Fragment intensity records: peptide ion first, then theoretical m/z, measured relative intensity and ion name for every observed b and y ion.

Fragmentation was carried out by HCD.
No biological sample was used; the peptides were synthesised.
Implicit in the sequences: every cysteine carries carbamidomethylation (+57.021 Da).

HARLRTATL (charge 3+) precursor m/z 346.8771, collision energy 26
132.102 46 "y1"
183.106 5 "b3²⁺"
209.103 4 "b2"
233.150 12 "y2"
317.698 5 "b5²⁺"
368.222 8 "b6²⁺"
403.741 31 "b7²⁺"
451.283 100 "y8²⁺"
454.265 91 "b8²⁺"

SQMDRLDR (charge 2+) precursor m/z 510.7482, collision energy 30
175.119 100 "y1"
216.098 27 "b2"
280.169 50 "y4²⁺"
290.146 2 "y2"
403.230 4 "y3"
467.232 4 "y7²⁺"
618.266 5 "b5"
731.350 2 "b6"
805.398 1 "y6"
846.377 88 "b7"

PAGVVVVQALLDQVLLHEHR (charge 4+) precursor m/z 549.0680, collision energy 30
169.097 3 "b2"
175.119 7 "y1"
226.119 4 "b3"
289.643 2 "y4²⁺"
312.178 10 "y2"
325.187 22 "b4"
402.727 4 "y6²⁺"
420.567 2 "y10³⁺"
424.255 52 "b5"
441.220 8 "y3"
452.262 2 "y7²⁺"
458.261 4 "y11³⁺"
516.291 14 "y8²⁺"
523.324 100 "b6"
573.804 43 "y9²⁺"
578.279 18 "y4"
622.392 17 "b7"
630.346 67 "y10²⁺"
686.888 51 "y11²⁺"
691.363 13 "y5"
722.407 81 "y12²⁺"
750.451 10 "b8"
786.436 33 "y13²⁺"
804.448 18 "y6"
821.488 12 "b9"
835.970 6 "y14²⁺"
903.516 6 "y7"
934.572 2 "b10"
1031.574 5 "y8"
1146.601 4 "y9"